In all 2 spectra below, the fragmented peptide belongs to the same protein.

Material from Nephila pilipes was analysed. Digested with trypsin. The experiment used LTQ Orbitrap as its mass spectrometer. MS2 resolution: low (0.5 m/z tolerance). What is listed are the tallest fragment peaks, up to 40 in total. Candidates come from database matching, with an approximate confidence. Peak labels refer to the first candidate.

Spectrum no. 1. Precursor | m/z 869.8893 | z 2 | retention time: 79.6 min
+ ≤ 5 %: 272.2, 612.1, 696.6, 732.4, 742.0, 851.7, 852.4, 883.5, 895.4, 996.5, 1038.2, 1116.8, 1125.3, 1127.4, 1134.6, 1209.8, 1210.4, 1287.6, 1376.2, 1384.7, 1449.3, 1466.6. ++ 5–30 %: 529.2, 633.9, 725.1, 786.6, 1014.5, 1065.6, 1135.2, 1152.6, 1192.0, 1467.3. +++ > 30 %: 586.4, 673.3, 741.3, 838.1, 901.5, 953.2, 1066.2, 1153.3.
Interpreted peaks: 272.2 [y(2)], 529.2 [y(4)], 586.4 [y(5)], 673.3 [y(6)], 901.5 [y(8)], 1014.5 [y(9)], 1127.4 [y(10)], 1287.6 [y(11)], 1384.7 [y(12)], 741.3 [y(13)++], 612.1 [b(5)], 725.1 [b(6)], 838.1 [b(7)], 953.2 [b(8)], 1066.2 [b(9)], 1153.3 [b(10)], 1210.4 [b(11)], 1467.3 [b(13)], 883.5 [y(8)-H2O], 996.5 [y(9)-H2O], 732.4 [y(13)-H2O++], 1135.2 [b(10)-H2O], 1449.3 [b(13)-H2O]
Peptide call: C(+57.02)N(-17.03)PPC(+57.02)ILDISGPC(+57.02)PR
Reliability: very likely

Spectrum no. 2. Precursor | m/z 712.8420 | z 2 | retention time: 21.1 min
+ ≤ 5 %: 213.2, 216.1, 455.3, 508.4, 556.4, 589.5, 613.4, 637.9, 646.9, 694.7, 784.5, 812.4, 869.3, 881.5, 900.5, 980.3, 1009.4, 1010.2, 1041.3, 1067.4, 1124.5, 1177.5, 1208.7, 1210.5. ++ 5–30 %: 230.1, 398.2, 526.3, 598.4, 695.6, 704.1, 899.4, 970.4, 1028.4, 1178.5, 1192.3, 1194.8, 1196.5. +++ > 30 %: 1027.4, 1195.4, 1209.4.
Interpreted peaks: 230.1 [y(2)], 398.2 [y(4)], 526.3 [y(5)], 869.3 [y(9)], 970.4 [y(10)], 1041.3 [y(11)], 1209.4 [y(13)], 216.1 [b(2)], 455.3 [b(5)], 556.4 [b(6)], 613.4 [b(7)], 899.4 [b(10)], 1027.4 [b(11)], 1124.5 [b(12)], 1195.4 [b(13)], 598.4 [b(13)++], 646.9 [b(14)++], 1192.3 [y(13)-NH3], 881.5 [b(10)-H2O], 1009.4 [b(11)-H2O], 1177.5 [b(13)-H2O], 1178.5 [b(13)-NH3], 704.1 [precursor-H2O++], 900.5 [b(10) isotope], 1028.4 [b(11) isotope], 1196.5 [b(13) isotope], 1210.5 [y(13) isotope]
Peptide call: SKPAATGGNDQPAPN
Reliability: near certain

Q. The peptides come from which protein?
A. Spider silk-constituting element SpiCE-NMa2A1 (SpiCE-NMa2A1, A0A8X6UPN3).

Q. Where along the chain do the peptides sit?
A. SKPAATGGNDQPAPN (25-39), CNPPCILDISGPCPR (48-62).

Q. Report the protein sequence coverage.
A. 30 of 127 residues covered (24%).